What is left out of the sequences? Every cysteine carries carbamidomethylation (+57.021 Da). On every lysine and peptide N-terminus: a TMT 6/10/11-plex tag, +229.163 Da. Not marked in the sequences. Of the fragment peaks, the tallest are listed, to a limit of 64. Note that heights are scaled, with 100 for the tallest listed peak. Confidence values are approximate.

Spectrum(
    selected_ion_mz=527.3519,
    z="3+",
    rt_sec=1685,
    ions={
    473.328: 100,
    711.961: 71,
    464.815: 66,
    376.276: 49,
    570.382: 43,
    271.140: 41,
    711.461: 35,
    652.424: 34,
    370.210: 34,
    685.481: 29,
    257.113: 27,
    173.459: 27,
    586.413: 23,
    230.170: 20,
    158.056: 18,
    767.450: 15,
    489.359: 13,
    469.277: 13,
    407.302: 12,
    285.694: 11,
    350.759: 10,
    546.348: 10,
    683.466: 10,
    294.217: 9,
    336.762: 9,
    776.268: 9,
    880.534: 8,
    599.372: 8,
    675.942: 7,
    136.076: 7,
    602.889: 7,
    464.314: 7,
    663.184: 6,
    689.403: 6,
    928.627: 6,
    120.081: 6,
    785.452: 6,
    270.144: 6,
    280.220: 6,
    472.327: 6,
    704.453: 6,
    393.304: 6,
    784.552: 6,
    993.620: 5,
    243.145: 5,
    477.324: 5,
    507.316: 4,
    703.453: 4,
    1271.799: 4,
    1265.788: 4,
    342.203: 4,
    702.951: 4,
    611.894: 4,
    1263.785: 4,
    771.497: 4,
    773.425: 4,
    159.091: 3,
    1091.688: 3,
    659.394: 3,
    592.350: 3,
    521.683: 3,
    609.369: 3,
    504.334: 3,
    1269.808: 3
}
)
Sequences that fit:
1. KLVEYLK - secure, 98%
Modifications: only the fixed ones
Calculated mass: 1579.0318 Da
Residues the ladder does not order: V3-E4
Identified fragments:
- 136.08: imm Y
- 230.17: whole tag
- 294.22: b(1)^2+
- 342.20: internal-LVE
- 350.76: b(2)^2+
- 376.28: y(1)
- 464.82: b(4)^2+
- 489.36: y(2)
- 546.35: b(5)^2+
- 602.89: b(6)^2+
- 652.42: y(3)
- 880.53: y(5)
- 928.63: b(4)
- 993.62: y(6)
- 1091.69: b(5)

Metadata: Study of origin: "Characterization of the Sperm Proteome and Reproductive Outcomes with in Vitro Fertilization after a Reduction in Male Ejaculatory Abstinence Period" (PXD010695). The biological source of the sample is Homo sapiens. Conditions of this sample: material: sperm from semen; clinical group: normal. The proteins had been digested by trypsin. Fragmentation: HCD; instrument: Orbitrap Fusion.